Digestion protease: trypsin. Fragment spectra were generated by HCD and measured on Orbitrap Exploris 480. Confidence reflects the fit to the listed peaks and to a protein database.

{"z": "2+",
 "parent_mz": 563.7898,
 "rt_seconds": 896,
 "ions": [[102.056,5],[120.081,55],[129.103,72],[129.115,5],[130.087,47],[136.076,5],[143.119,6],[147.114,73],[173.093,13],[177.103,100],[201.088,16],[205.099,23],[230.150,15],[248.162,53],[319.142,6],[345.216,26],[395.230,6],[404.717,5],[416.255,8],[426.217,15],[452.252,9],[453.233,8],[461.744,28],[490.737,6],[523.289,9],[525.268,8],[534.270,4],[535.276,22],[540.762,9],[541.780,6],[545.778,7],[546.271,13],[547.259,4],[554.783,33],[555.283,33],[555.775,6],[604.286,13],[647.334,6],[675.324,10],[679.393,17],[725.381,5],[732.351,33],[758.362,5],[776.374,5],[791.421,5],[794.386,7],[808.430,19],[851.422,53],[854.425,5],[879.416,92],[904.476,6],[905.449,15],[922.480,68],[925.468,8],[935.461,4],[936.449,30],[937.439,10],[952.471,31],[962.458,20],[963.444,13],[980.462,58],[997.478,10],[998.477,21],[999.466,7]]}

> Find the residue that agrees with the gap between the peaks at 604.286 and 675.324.
The interval measures 71.038 and matches alanine (A), residue mass 71.037.

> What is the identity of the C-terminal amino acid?
Lysine, K.

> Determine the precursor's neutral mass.
The value is 1125.565 Da, the product of (m/z − 1.00728) and 2.

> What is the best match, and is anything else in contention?
GFNERAGFTK
Assignment confidence: 99%

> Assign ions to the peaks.
* 177.103 = a2
* 879.416 = b8
* 147.114 = y1
* 129.103 = y1-H2O
* 922.480 = y8
* 980.462 = b9
* 120.081 = imm(F)
* 851.422 = a8
* 248.162 = y2
* 130.087 = y1-NH3
* 732.351 = b7
* 555.283 = parent-H2O^2 iso1
* 554.783 = parent-H2O^2
* 952.471 = a9
* 461.744 = y8^2
* 205.099 = b2
* 535.276 = y9^2
* 962.458 = b9-H2O
* 808.430 = y7
* 679.393 = y6
* 905.449 = y8-NH3
* 230.150 = y2-H2O
* 604.286 = b5
* 963.444 = b9-NH3
* 675.324 = b6
* 452.252 = y4
* 523.289 = y5
* 453.233 = y8-NH3^2
* 904.476 = y8-H2O
* 395.230 = y3
* 319.142 = b3
* 647.334 = a6
* 490.737 = b9^2
* 102.056 = imm(E)
* 129.115 = imm(R)
* 404.717 = y7^2
Likely interfering peptide: AEAESLYQSK, 2+, precursor 563.28. Ions: b2 201.088, y4 525.268, y6 725.381, y7 854.425, y8 925.468